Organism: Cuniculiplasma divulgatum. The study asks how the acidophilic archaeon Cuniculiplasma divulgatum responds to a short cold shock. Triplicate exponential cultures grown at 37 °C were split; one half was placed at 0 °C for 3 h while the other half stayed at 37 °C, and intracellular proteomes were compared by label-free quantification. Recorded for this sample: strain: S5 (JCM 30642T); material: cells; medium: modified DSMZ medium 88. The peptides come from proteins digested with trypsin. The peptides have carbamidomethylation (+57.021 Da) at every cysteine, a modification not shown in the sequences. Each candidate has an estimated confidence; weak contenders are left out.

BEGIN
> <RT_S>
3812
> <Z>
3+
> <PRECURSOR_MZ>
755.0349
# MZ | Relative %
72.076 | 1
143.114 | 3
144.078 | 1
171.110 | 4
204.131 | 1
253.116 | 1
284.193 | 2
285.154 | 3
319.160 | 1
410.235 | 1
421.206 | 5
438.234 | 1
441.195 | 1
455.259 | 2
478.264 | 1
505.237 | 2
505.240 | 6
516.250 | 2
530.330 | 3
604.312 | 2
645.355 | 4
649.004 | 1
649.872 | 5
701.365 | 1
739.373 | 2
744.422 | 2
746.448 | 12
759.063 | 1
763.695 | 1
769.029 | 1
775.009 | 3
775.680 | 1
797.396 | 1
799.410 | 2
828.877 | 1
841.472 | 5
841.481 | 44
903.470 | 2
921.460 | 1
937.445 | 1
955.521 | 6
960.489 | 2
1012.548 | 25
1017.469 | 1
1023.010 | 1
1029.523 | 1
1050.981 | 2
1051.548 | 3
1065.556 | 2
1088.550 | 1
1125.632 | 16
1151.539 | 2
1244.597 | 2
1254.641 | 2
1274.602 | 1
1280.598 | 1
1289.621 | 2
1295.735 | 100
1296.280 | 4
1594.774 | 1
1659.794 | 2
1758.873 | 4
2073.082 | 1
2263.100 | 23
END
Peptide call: LAAEMLASTTGEQDQLVWDGK [0.90]
Calculated mass: 2262.0838 Da
Observed mass: 2262.083 Da
Peak identities:
204.131  y2+
319.160  y3+
505.240  y4+
516.250  b5+
604.312  y5+
960.489  y8+
1088.550  y9+
1274.602  y11+
1659.794  b16+
1758.873  b17+
2263.100  precursor+